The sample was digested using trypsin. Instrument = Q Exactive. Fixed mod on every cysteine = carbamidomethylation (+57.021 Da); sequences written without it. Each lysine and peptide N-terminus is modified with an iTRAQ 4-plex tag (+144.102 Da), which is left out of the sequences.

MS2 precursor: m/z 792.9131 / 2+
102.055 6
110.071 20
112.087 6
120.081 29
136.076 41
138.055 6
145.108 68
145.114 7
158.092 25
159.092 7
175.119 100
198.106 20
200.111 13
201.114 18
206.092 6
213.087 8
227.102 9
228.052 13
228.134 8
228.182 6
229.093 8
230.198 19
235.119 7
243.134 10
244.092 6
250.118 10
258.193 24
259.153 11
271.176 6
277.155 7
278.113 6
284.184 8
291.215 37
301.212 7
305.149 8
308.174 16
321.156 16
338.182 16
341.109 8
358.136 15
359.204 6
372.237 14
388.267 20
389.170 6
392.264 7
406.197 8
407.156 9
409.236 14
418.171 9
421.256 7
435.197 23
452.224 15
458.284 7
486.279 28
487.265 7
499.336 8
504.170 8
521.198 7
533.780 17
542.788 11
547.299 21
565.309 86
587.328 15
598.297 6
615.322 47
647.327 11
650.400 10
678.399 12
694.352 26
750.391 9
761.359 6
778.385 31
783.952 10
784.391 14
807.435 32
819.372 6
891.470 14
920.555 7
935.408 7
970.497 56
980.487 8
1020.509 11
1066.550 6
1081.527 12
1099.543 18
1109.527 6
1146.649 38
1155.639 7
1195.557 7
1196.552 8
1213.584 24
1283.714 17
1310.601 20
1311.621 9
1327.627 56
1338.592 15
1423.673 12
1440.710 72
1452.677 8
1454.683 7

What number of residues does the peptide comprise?
11 amino acid residues.

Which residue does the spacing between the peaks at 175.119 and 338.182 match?
The gap comes to 163.063. The residue that fits is tyrosine (Y), residue mass 163.063.

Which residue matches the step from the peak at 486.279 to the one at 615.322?
The gap amounts to 129.043; the matching residue is glutamate (E) at residue mass 129.043.

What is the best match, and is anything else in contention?
LNNEYLELNYR
Conf.: 99%

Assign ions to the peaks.
- y1, 175.119
- y2, 338.182
- y3, 452.224
- y4, 565.309
- y5, 694.352
- y6, 807.435
- y7, 970.497
- y8, 1099.543
- y9, 1213.584
- y10, 1327.627
- b1, 258.193
- b2, 372.237
- b3, 486.279
- b4, 615.322
- b5, 778.385
- b6, 891.470
- b7, 1020.509
- y1-NH3, 158.092
- y2-NH3, 321.156
- y3-NH3, 435.197
- y4-H2O, 547.299
- y8-H2O, 1081.527
- y9-NH3, 1196.552
- y10-NH3, 1310.601
- b4-NH3, 598.297
- b5-NH3, 761.359
- a1, 230.198
- a3, 458.284
- a4, 587.328
- a5, 750.391
- p-NH3²⁺, 784.391
- int LN, 228.134
- int NN, 229.093
- int LE, 243.134
- int NE, 244.092
- int NY-CO, 250.118
- int YL, 277.155
- int NY, 278.113
- int NNE, 358.136
- int EYL, 406.197
- int NEY, 407.156
- int NNEY, 521.198
- immonium E, 102.055
- immonium R-NH3, 112.087
- immonium Y, 136.076
- cleaved tag, 145.108

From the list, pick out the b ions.
b1, b2, b3, b4, b5, b6 and b7.

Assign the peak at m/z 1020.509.
The ion observed at m/z 1020.509 is b7. It represents the first 7 residues (LNNEYLE), charge 1+.

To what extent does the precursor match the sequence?
By calculation the m/z is 792.9106, which means an error of +3.2 ppm.